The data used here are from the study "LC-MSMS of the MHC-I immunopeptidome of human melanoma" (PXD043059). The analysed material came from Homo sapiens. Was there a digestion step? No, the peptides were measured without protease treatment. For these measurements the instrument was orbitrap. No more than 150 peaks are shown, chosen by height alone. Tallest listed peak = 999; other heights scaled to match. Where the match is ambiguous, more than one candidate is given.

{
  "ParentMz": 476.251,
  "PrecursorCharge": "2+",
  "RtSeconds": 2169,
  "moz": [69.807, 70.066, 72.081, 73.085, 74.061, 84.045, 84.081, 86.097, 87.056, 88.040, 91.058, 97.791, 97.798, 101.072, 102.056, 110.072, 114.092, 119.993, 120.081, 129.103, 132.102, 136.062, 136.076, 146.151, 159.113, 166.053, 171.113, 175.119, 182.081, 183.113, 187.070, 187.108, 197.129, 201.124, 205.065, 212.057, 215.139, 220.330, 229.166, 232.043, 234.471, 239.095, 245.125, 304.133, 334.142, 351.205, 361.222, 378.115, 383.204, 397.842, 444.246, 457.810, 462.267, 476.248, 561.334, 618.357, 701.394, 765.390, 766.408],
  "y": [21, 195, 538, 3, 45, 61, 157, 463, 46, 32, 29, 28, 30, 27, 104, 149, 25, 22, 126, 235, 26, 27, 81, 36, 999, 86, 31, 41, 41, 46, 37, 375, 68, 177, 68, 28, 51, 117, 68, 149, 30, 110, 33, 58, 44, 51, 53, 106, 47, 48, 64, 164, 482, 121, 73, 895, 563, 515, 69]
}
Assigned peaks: 175.119: y1 +R | 361.222: y3 +VS | 462.267: y4 +T | 561.334: y5 +V | 618.357: y6 +G | 765.390: y7 +M[+15.9949] | 383.204: y7^2+ | 187.108: b2 +SV | 334.142: b3 +M[+15.9949] | 245.125: y2-NH3 | 701.394: y7-CH4SO | 159.113: a2 | 476.248: precursor^2+ | 183.113: VT-H2O internal | 201.124: VT internal | 205.065: M[+15.9949]G internal | 304.133: VM[+15.9949]G internal | 72.081: V immonium | 74.061: T immonium | 73.085: V immonium 13C
Candidate peptides:
1. SVM[+15.9949]GVTVSR | secure
Chemical formula: C38H70N12O14S
Cleavages seen: 6 of 8
Residues the ladder does not order: S1-V2, V7-S8